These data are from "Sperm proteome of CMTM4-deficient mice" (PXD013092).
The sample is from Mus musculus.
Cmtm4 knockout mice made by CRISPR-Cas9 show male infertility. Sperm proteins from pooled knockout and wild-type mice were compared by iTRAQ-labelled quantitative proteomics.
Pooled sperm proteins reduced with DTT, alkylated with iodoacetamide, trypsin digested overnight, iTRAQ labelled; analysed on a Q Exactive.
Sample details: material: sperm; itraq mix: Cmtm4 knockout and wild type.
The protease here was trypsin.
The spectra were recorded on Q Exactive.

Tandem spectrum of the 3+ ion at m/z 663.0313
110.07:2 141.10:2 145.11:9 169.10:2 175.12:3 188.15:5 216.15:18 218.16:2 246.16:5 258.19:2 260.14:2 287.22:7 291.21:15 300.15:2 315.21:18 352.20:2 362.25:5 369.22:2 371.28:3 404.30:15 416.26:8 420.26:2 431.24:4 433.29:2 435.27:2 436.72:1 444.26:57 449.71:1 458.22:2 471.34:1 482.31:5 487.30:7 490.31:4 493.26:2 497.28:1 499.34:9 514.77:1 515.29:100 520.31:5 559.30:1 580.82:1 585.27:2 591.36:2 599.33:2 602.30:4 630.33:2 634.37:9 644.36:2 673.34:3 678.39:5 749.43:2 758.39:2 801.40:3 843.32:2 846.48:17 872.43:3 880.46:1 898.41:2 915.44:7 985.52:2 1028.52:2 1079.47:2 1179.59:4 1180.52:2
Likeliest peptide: (+144.10)-DGR(+0.98)GAAQNIIPASTGAAK(+144.10)
Certainty: fair, 80%
Measured neutral mass: 1986.072 Da
Assigned peaks: 145.11: tag ion, 260.14: b1, 291.21: y1, 362.25: y2, 416.26: y3-NH3, 433.29: y3, 449.71: b8-NH3²⁺, 458.22: b8²⁺, 490.31: y4, 514.77: b9²⁺, 585.27: b5-NH3, 591.36: y5, 602.30: b5, 673.34: b6, 678.39: y6, 749.43: y7, 801.40: b7, 846.48: y8, 898.41: b8-NH3, 915.44: b8, 1028.52: b9